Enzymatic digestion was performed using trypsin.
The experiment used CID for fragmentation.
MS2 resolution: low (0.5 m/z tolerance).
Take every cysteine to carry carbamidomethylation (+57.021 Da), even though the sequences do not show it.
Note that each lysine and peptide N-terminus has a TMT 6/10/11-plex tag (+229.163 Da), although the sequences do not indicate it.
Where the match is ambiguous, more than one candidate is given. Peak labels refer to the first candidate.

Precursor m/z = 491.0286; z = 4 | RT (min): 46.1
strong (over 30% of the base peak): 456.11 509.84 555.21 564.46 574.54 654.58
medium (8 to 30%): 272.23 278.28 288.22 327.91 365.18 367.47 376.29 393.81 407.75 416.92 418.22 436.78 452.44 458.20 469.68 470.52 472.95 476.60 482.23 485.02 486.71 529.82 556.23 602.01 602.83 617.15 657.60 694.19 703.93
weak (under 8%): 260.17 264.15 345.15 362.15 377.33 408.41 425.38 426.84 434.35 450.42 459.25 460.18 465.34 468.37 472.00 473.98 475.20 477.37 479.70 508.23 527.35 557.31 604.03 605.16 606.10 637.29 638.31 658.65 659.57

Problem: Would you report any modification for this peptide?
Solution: No, there is none to report.

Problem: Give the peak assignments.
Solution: 376.29 y1 | 367.47 y2²⁺ | 452.44 y4²⁺ | 509.84 y5²⁺ | 574.54 y6²⁺ | 654.58 y7²⁺ | 703.93 y8²⁺ | 418.22 b2 | 555.21 b3 | 278.28 b3²⁺ | 327.91 b4²⁺ | 407.75 b5²⁺ | 529.82 b7²⁺ | 527.35 a3 | 486.71 p-H2O⁴⁺ | 377.33 y1 iso1 | 556.23 b3 iso1

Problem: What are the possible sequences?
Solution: GMHVCEDAVKK
Probability: 0.99